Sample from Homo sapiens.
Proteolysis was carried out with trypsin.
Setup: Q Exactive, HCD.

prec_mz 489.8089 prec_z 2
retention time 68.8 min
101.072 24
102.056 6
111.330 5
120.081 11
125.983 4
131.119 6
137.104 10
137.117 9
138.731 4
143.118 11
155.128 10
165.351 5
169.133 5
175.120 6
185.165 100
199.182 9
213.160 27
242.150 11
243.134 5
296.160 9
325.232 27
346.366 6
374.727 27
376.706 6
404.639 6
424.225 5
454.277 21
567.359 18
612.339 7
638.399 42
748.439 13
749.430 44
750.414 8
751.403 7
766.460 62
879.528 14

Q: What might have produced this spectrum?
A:
  VLQALEGLK(+8.01), probability 99%

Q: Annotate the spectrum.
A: a2 (185.165); y7 (766.460); y7-NH3 (749.430); y6 (638.399); b2 (213.160); y7-H2O^2 (374.727); y3 (325.232); imm Q (101.072); y4 (454.277); y5 (567.359); y7-H2O (748.439); internal-LQ (242.150); y1 (155.128); y1-H2O (137.117); imm E (102.056); internal-LE (243.134)

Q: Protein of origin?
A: Small ribosomal subunit protein eS19 (RPS19, P39019), residues 103 to 111.

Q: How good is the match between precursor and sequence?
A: theoretical_mz=489.8073; error=+3.2 ppm.

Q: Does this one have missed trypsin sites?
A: Zero.